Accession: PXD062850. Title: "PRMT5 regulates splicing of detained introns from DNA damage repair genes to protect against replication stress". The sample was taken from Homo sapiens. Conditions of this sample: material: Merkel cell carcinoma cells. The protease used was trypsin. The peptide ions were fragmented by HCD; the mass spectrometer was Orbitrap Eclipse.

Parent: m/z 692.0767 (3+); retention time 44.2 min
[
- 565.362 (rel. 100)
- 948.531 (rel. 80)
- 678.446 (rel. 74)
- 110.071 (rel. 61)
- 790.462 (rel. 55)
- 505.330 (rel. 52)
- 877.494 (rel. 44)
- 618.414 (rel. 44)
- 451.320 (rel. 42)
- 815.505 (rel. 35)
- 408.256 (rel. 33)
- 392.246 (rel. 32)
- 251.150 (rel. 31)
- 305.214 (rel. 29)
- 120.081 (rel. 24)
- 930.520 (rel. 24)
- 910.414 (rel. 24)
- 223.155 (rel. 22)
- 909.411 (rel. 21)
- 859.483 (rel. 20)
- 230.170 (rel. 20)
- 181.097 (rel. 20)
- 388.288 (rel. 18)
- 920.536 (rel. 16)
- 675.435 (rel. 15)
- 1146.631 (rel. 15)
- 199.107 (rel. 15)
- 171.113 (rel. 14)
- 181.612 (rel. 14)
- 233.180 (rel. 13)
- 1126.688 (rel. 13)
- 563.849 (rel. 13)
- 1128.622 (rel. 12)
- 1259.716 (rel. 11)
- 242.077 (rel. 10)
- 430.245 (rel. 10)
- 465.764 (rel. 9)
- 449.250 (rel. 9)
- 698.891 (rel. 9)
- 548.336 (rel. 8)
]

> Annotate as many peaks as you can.
565.362 is y2+, 948.531 is b7+, 678.446 is y3+, 110.071 is Imm-H, 790.462 is b5+, 505.330 is b2+, 877.494 is b6+, 618.414 is b3+, 451.320 is y1+, 815.505 is y4+, 408.256 is y4++, 392.246 is b1+, 251.150 is internal-LH, 305.214 is tag ion, 930.520 is b7-H2O+, 223.155 is internal-LH-CO, 859.483 is b6-H2O+, 181.097 is internal-PT-H2O, 920.536 is a7+, 675.435 is b4+, 1146.631 is b9+, 199.107 is internal-PT, 171.113 is internal-LG, 1126.688 is y7+, 563.849 is y7++, 1128.622 is b9-H2O+, 1259.716 is b10+, 449.250 is internal-PTLH, 698.891 is b11++, 548.336 is y2-NH3+

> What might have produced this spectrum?
[TMTpro]-SLLGDSAPTLHLNK[TMTpro], probability 99%

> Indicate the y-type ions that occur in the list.
y1, y2, y3, y4 and y7.